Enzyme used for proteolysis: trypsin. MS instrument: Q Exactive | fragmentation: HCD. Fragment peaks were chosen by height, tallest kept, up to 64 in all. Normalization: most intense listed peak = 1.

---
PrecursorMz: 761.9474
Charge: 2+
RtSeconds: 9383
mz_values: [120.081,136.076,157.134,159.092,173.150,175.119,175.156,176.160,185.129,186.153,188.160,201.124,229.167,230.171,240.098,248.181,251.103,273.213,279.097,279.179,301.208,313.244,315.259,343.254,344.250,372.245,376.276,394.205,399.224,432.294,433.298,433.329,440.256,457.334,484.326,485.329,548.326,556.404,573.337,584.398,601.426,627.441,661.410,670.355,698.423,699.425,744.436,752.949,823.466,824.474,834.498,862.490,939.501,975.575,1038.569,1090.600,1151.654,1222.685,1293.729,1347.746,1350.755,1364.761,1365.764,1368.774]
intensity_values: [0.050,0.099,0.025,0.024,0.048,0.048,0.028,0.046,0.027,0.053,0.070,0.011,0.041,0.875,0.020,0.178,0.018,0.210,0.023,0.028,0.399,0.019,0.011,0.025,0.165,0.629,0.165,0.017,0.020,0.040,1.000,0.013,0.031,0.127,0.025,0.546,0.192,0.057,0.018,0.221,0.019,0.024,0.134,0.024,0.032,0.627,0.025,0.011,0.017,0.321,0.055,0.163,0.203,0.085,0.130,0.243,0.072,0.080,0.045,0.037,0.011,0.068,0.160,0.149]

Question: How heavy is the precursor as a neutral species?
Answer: That works out to 1521.880 Da: (m/z − 1.00728) × 2.

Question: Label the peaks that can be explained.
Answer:
- y1 +K[TMT6plex], 376.276
- y2 +G, 433.298
- y3 +D, 548.326
- y4 +L, 661.410
- y5 +Y, 824.474
- y6 +D, 939.501
- y7 +V, 1038.569
- y8 +L, 1151.654
- y9 +A, 1222.685
- b1 +[TMT6plex]-A, 301.208
- b2 +A, 372.245
- b3 +L, 485.329
- b4 +V, 584.398
- b5 +D, 699.425
- b6 +Y, 862.490
- b7 +L, 975.575
- b8 +D, 1090.600
- a1, 273.213
- a2, 344.250
- a3, 457.334
- a4, 556.404
- a6, 834.498
- p-H2O 2+, 752.949
- internal AL-CO, 157.134
- internal AL, 185.129
- internal DY-CO, 251.103
- internal DY, 279.097
- internal ALVD, 399.224
- imm. Y, 136.076
- intact tag, 230.171

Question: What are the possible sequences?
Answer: [TMT6plex]-AALVDYLDGK[TMT6plex]
Confidence: 0.99